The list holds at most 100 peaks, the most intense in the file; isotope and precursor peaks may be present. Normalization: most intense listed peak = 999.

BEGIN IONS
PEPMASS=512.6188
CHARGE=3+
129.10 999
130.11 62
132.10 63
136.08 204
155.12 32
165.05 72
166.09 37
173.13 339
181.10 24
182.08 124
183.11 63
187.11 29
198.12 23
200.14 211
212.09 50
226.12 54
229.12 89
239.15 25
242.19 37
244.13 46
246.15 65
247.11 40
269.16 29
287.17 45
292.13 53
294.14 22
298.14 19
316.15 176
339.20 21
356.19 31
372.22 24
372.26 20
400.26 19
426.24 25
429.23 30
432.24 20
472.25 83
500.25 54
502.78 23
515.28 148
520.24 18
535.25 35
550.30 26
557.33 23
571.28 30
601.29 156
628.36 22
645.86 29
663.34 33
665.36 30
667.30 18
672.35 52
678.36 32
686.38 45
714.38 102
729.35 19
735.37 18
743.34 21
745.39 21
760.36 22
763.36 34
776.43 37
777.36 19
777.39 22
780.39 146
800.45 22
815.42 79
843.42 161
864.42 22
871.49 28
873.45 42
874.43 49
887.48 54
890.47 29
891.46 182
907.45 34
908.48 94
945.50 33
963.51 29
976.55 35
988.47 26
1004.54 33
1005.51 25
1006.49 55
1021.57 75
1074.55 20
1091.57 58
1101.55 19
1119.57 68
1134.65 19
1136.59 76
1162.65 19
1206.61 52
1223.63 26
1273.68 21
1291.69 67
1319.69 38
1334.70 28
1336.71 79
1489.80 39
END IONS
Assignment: AKSIDLKDKYQNL
Chance of being right: 0.99
Molecular formula: C68H114N18O22
Intensity explained: 37%
Bond coverage: 10 of 12
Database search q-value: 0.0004
Cleavage: one end was not made by the enzyme
Matched peaks:
132.10,y1
136.08,Imm-Y
183.11,b2-17
200.14,b2
229.12,y2-17
246.15,y2
269.16,b3-18
287.17,b3
298.14,int SID-18
316.15,int SID
356.19,y3-18
372.22,int KDK
372.26,a4
400.26,b4
429.23,int SIDL
502.78,y8-17^2+
515.28,b5
520.24,y4-17
535.25,int DKYQ
628.36,b6
645.86,b11^2+
665.36,y5
763.36,y6-17
780.39,y6
871.49,b8
890.47,y7-18
891.46,y7-17
908.48,y7
1004.54,y8-17
1021.57,y8
1119.57,y9-17
1134.65,a10
1136.59,y9
1162.65,b10
1273.68,b11-17
1319.69,y11-17
1336.71,y11

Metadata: Material from Caenorhabditis elegans was analysed. Sample details: strain: syp-4::ha(ie29); gfp::cosa-1(meIs8); genotype: HA-tagged SYP-4, GFP-tagged COSA-1; material: meiotic nuclei from germline; time: young adult (48 hours after L1); medium: peptone-enriched nematode growth medium with E. coli OP50; treatment: bait: anti-HA antibody (SYP-4::HA); extract: anti-HA immunoprecipitation, in-gel digestion. Protease: chymotrypsin.